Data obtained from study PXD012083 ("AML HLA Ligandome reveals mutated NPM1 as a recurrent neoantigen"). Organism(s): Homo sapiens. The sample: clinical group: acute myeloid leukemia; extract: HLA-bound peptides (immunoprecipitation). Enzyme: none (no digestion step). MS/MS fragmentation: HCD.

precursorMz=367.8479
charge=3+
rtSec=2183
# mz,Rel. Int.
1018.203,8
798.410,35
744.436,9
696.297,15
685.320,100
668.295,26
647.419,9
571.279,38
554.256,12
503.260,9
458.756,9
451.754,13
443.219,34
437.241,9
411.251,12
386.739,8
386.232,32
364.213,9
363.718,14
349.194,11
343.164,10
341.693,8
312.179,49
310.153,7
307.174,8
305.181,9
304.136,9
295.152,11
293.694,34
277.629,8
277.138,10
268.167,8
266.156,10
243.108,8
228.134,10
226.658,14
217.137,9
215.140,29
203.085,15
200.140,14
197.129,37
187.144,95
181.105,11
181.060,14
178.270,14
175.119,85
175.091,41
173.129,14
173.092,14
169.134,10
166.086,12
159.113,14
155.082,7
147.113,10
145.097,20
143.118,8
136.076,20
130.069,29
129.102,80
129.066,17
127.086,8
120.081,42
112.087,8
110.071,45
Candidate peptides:
1. MATLNQMHR: confident
Calculated monoisotopic mass: 1100.5219 Da | Share of listed intensity explained: 39% | Bonds covered: 7 of 8 | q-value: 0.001 | Source protein: Small ribosomal subunit protein uS12m (MRPS12, O15235) | Measured neutral mass: 1100.522 Da | Residues whose order the peaks leave open: M1-A2
Fragment matches: 110.071 Imm-H | 112.087 Imm-R-NH3 | 175.091 a(2) | 175.119 y(1) | 203.085 b(2) | 277.629 y(4)-NH3²⁺ | 295.152 y(2)-NH3 | 304.136 b(3) | 312.179 y(2) | 343.164 y(5)²⁺ | 443.219 y(3) | 554.256 y(4)-NH3 | 571.279 y(4) | 668.295 y(5)-NH3 | 685.320 y(5) | 798.410 y(6)